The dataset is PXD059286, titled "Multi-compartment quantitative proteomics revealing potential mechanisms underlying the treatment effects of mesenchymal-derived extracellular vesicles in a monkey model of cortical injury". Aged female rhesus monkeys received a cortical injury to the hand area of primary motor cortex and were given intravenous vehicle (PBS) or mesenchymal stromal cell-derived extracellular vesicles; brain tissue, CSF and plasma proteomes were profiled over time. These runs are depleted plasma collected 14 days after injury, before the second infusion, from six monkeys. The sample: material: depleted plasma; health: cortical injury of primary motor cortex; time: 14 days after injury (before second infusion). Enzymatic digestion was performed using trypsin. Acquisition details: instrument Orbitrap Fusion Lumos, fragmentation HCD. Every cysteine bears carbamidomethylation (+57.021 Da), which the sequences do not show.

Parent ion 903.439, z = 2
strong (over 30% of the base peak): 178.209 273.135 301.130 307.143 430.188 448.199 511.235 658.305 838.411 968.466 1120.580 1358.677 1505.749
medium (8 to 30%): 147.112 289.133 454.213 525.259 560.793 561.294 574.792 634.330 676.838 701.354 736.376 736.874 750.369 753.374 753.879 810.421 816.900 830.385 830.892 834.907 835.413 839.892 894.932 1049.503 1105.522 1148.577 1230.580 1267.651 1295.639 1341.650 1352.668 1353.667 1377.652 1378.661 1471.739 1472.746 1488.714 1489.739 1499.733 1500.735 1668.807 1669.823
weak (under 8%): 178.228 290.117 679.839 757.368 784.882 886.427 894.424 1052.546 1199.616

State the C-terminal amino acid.
K = lysine.

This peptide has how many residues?
It has 14 residues.

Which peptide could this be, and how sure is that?
HYFPRHPNVFGFCK [0.99]

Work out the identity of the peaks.
147.112 (y1) | 273.135 (a2) | 289.133 (y2-H2O) | 290.117 (y2-NH3) | 301.130 (b2) | 307.143 (y2) | 430.188 (b3-H2O) | 448.199 (b3) | 454.213 (y3) | 511.235 (y4) | 525.259 (b8²⁺) | 574.792 (b9²⁺) | 658.305 (y5) | 676.838 (b11²⁺) | 679.839 (y11²⁺) | 701.354 (b5) | 750.369 (b12²⁺) | 753.374 (y12²⁺) | 753.879 (y12²⁺ iso1) | 757.368 (y6) | 810.421 (a6) | 830.385 (b13²⁺) | 830.892 (b13²⁺ iso1) | 834.907 (y13²⁺) | 835.413 (y13²⁺ iso1) | 838.411 (b6) | 894.424 (prec-H2O²⁺) | 894.932 (prec-NH3²⁺) | 968.466 (y8) | 1049.503 (b8) | 1105.522 (y9) | 1120.580 (a9) | 1148.577 (b9) | 1267.651 (a10) | 1295.639 (b10) | 1341.650 (y11-NH3) | 1352.668 (b11) | 1353.667 (b11 iso1) | 1358.677 (y11) | 1471.739 (a12) | 1472.746 (a12 iso1) | 1488.714 (y12-NH3) | 1499.733 (b12) | 1500.735 (b12 iso1) | 1505.749 (y12) | 1668.807 (y13) | 1669.823 (y13 iso1)

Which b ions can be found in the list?
b2, b3, b5, b6, b8, b9, b10, b11, b12 and b13.

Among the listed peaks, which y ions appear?
y1, y2, y3, y4, y5, y6, y8, y9, y11, y12 and y13.

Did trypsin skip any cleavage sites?
1, C-terminal to R5.

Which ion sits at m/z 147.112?
The peak at m/z 147.112 belongs to y1, i.e. the last residue (K), charge 1+.